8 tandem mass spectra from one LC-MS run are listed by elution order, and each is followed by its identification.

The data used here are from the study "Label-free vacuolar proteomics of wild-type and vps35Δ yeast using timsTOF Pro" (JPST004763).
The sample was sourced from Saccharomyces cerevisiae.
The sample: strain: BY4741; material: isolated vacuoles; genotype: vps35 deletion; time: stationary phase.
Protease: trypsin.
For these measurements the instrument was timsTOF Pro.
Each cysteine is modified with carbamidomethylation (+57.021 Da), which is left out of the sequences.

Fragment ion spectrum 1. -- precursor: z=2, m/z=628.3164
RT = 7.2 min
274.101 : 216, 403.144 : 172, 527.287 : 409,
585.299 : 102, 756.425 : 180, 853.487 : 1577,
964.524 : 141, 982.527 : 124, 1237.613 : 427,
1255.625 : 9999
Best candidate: SDAEPKPIENR (90%)
Mods: none
Precursor mass error: -1.7 ppm
Taxon: Saccharomyces cerevisiae
Fragment annotation: precursor 1255.625, y7 853.487, y9++ 527.287, b3 274.101, y6 756.425, b4 403.144, y8-H2O 964.524, y8 982.527

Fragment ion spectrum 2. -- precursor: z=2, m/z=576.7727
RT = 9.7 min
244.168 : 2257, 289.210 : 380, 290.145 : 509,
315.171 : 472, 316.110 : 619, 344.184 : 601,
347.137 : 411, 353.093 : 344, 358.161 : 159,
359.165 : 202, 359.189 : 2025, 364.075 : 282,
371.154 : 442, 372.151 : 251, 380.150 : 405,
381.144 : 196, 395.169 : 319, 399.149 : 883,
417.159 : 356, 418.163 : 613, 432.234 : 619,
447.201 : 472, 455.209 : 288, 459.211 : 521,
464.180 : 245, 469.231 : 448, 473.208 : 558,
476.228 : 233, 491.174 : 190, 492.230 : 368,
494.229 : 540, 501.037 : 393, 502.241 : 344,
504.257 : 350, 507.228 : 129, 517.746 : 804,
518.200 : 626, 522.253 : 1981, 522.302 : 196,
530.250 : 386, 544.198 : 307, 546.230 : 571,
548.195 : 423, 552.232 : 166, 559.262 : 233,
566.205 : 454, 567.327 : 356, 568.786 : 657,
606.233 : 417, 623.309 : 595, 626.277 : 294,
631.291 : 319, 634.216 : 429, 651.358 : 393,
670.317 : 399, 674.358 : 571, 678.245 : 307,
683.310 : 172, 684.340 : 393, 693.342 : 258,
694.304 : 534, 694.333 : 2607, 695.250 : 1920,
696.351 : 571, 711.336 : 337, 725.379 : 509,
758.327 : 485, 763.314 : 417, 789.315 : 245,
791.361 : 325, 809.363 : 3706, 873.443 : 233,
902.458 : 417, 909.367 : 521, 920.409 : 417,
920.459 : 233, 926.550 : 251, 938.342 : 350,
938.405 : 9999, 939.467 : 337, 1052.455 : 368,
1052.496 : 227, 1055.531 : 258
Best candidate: TIEDATYDPK (99%)
Mods: none
Precursor mass error: -3.3 ppm
Taxon: Saccharomyces cerevisiae
Fragment annotation: y8 938.405, y7 809.363, y6 694.333, y2 244.168, y3 359.189, y4 522.253, y9-NH3++ 517.746, b3 344.184, y5 623.309, b4 459.211, b8 909.367, y8-H2O 920.409, b5 530.250, EDAT internal 417.159, y7-H2O 791.361, b6 631.291, IED internal 358.161

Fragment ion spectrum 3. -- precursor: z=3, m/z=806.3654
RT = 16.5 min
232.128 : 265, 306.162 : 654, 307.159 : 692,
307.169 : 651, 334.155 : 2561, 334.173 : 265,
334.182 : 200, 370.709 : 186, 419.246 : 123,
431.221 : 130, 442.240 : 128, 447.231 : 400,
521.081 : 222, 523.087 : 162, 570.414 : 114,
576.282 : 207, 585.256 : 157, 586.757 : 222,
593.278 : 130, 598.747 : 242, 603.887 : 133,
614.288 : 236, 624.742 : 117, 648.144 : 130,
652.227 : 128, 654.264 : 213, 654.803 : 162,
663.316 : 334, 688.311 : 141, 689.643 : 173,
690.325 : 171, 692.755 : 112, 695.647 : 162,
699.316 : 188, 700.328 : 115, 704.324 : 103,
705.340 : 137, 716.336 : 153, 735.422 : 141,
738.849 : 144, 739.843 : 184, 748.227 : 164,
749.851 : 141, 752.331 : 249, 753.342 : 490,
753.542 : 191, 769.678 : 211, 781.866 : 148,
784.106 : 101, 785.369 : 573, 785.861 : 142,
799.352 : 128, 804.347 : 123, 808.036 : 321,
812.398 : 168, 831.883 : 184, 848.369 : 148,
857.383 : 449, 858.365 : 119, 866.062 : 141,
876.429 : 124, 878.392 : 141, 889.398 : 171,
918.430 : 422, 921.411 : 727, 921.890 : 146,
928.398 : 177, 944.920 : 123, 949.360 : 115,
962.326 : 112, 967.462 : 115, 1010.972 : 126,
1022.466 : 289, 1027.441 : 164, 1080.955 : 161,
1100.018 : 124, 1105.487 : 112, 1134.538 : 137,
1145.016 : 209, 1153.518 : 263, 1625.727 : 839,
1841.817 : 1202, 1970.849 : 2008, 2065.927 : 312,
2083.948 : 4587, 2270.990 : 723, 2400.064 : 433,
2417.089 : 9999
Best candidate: FWIESEGPHSNLYTYQGNM[Oxidation]K (90%)
Mods: oxidation on M19
Precursor mass error: -2.1 ppm
Taxon: Saccharomyces cerevisiae
Fragment annotation: precursor 2417.089, y18 2083.948, b2 334.155, y17 1970.849, y16 1841.817, y14 1625.727, y16++ 921.411, b19 2270.990, a2 306.162, y7 857.383, b3 447.231, b5 663.316, y18-H2O 2065.927, b4 576.282, b12++ 699.316, b12-H2O++ 690.325, y5 593.278, a3 419.246

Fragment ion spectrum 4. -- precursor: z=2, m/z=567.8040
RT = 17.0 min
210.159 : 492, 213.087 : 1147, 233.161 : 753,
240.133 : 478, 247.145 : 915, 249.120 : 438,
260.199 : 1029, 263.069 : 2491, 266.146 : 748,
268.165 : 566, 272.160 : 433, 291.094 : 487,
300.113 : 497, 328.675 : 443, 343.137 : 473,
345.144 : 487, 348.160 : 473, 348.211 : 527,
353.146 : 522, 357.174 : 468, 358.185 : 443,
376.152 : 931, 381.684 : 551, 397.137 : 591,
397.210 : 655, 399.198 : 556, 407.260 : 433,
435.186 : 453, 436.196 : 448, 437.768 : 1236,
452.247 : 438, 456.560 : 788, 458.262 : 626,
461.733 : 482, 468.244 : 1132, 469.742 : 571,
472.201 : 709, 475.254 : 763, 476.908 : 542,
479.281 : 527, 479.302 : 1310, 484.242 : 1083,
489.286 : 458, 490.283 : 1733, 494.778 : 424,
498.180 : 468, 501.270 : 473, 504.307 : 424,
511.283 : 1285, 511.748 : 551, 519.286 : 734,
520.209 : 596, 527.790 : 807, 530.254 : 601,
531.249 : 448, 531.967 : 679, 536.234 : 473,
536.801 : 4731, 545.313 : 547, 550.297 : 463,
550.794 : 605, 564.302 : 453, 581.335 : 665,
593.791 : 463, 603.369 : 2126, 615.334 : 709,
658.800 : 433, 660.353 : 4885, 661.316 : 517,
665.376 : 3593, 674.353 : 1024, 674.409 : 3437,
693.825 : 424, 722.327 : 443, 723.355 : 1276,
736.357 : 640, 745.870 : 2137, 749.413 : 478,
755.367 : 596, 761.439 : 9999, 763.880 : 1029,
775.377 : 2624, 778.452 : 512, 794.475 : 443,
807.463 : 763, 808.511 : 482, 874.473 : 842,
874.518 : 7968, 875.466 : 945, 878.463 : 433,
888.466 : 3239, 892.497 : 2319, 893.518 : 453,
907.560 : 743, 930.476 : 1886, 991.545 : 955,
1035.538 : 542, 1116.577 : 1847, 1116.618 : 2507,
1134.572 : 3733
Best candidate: VFLDPDSTLK (90%)
Mods: none
Precursor mass error: -3.0 ppm
Taxon: Saccharomyces cerevisiae
Fragment annotation: y6 660.353, y8 888.466, y7 775.377, y2 260.199, b2 247.145, b4 475.254, y9 1035.538

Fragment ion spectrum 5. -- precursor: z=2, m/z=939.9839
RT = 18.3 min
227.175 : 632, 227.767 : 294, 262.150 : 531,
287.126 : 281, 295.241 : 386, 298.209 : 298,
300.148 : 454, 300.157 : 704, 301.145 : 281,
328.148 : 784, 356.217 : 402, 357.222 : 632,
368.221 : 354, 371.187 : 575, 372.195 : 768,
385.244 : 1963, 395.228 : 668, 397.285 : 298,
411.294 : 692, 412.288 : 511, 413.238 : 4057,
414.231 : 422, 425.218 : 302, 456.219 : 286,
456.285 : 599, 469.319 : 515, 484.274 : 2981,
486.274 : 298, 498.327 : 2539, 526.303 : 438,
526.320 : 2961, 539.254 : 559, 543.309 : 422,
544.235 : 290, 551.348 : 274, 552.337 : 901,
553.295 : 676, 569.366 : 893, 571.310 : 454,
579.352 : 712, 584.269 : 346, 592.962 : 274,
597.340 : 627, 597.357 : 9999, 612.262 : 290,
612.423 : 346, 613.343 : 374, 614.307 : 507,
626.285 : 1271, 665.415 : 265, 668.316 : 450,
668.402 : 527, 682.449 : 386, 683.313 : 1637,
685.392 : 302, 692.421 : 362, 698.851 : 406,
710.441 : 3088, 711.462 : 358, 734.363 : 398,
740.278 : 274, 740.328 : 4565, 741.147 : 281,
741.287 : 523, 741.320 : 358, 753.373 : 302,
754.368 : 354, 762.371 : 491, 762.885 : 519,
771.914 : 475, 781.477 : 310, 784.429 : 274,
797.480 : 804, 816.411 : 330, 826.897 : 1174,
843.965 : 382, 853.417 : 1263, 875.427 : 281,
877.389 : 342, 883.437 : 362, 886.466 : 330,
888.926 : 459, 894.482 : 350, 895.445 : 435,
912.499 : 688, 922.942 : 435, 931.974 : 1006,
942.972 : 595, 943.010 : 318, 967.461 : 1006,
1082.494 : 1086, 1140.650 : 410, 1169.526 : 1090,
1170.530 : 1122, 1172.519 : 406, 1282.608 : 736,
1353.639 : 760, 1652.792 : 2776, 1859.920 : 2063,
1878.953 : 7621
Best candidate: IIEGIALSDNLGGSNYSR (99%)
Mods: none
Precursor mass error: +2.6 ppm
Taxon: Saccharomyces cerevisiae
Fragment annotation: b6 597.357, precursor 1878.953, y7 740.328, b4 413.238, b7 710.441, b5 526.320, y16 1652.792, a5 498.327, a4 385.244, y6 683.313, y5 626.285, y8 853.417, y16++ 826.897, y11 isotope 1170.530, y11 1169.526, y10 1082.494, y9 967.461, a6 569.366, b8 797.480, y13 1353.639, y12 1282.608, b6-H2O 579.352, IEG internal 300.157, b9 912.499, b4-H2O 395.228, b2 227.175, y4 539.254, y2 262.150, y15++ 762.371, y13-H2O++ 668.316, b3 356.217, a7 682.449, b7-H2O 692.421, y17++ 883.437, b9-H2O 894.482, y3 425.218, y15-H2O++ 753.373

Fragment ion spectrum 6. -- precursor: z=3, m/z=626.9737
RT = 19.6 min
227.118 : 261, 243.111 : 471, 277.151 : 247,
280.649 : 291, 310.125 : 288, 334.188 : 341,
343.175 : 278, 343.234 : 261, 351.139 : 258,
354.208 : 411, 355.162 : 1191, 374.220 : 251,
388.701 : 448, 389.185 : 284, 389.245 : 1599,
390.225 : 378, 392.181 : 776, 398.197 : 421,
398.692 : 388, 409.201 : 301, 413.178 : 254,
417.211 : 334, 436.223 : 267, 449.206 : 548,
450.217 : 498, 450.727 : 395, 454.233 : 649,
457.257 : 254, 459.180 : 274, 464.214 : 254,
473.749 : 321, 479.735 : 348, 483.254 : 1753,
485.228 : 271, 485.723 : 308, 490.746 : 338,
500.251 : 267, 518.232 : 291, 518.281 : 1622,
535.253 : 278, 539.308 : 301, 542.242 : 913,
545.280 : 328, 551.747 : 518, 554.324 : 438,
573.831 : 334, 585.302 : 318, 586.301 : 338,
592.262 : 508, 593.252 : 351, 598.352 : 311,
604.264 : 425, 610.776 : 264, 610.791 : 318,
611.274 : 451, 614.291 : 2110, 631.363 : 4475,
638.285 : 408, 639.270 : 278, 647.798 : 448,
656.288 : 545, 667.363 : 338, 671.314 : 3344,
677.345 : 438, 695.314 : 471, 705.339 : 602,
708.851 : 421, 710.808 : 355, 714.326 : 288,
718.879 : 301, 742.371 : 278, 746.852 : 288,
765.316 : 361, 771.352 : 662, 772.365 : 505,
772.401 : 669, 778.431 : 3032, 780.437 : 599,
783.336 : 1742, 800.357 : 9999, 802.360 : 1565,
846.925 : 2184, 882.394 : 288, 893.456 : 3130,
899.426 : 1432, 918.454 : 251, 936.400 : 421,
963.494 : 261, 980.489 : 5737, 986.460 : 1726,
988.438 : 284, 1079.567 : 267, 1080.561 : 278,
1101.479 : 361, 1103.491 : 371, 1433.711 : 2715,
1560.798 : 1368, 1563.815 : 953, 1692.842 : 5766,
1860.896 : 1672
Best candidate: DAMKPQEVSDFLELEK (99%)
Mods: none
Precursor mass error: -4.7 ppm
Taxon: Saccharomyces cerevisiae
Fragment annotation: b7 800.357, y14 1692.842, y8 980.489, y5 631.363, b6 671.314, y7 893.456, y6 778.431, y12 1433.711, y14++ 846.925, KPQE internal 483.254, b7-NH3 783.336, b9 986.460, y4 518.281, b8 899.426, PQE internal 355.162, b10-H2O++ 542.242, y13-H2O++ 772.401, PQEVSD internal 656.288, a7 772.365, b8++ 450.217, y12-NH3++ 708.851, b10 1101.479, y8++ 490.746, b8-NH3 882.394, y9 isotope 1080.561, y9 1079.567

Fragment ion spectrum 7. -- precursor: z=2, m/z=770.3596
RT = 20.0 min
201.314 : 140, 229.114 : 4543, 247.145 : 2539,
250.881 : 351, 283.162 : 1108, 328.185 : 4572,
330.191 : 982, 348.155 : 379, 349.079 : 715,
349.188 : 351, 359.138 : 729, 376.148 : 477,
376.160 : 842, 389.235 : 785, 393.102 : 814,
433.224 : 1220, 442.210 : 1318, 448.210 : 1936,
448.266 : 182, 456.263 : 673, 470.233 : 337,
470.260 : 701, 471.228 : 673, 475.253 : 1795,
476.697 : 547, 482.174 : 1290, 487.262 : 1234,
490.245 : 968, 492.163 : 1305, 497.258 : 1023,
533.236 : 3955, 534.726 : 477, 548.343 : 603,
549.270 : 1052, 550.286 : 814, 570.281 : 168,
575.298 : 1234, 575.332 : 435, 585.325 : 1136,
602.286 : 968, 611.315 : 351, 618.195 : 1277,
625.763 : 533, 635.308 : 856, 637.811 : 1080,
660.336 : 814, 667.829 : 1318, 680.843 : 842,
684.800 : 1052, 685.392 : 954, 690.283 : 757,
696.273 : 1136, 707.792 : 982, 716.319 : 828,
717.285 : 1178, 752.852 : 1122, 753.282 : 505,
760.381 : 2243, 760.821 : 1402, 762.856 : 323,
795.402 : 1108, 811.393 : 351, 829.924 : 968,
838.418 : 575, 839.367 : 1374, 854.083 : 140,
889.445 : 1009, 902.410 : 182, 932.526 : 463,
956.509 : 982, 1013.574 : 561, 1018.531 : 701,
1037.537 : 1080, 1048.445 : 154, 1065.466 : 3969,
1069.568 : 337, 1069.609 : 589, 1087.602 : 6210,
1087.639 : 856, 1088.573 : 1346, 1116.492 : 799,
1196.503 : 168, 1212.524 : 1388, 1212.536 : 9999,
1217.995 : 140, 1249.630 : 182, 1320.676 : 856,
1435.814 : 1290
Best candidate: DLVFPEDNNFAMK (90%)
Mods: none
Precursor mass error: -1.9 ppm
Taxon: Saccharomyces cerevisiae
Fragment annotation: y10 1212.536, b3 328.185, b2 229.114, y9 1065.466, y9++ 533.236, b4 475.253, y7 839.367, PEDNNF internal 717.285, NNF internal 376.160, y3 349.188, y9-NH3 1048.445

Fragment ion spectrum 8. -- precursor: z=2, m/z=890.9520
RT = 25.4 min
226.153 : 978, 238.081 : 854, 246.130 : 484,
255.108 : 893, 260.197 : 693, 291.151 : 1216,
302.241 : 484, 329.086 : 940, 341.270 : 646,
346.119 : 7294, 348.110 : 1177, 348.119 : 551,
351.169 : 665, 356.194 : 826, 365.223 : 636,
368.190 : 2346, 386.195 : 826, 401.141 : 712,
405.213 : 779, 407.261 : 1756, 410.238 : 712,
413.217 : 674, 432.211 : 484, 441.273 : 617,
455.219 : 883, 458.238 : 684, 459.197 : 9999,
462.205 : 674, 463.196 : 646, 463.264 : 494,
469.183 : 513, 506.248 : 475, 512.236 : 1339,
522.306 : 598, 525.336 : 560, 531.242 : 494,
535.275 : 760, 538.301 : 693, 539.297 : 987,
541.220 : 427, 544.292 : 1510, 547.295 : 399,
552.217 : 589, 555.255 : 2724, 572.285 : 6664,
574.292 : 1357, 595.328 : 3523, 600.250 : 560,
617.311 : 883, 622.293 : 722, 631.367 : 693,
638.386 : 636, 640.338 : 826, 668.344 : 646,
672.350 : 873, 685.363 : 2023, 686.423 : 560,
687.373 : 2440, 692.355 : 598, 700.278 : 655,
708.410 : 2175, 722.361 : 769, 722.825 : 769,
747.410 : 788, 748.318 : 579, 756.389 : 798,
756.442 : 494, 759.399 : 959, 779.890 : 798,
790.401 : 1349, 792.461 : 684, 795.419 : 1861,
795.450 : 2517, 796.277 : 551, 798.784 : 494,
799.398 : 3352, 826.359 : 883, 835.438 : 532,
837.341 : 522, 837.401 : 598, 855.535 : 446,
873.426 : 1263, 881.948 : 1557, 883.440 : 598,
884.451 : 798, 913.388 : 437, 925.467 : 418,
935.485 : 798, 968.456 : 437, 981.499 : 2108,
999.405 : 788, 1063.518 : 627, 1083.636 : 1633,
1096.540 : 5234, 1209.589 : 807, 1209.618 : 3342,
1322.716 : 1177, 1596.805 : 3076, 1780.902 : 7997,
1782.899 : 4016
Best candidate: NACLLIDGESLGMFLK (99%)
Mods: only the fixed ones
Precursor mass error: -0.3 ppm
Taxon: Saccharomyces cerevisiae
Fragment annotation: b4 459.197, precursor 1780.902, b3 346.119, b5 572.285, y10 1096.540, y5 595.328, y11 1209.618, b5-NH3 555.255, y7 795.450, y6 708.410, y9 981.499, b6 685.363, y3 407.261, precursor-H2O++ 881.948, a5 544.292, y12 1322.716, b3-NH3 329.086, y2 260.197, y4 538.301, b6-NH3 668.344, b9-H2O 968.456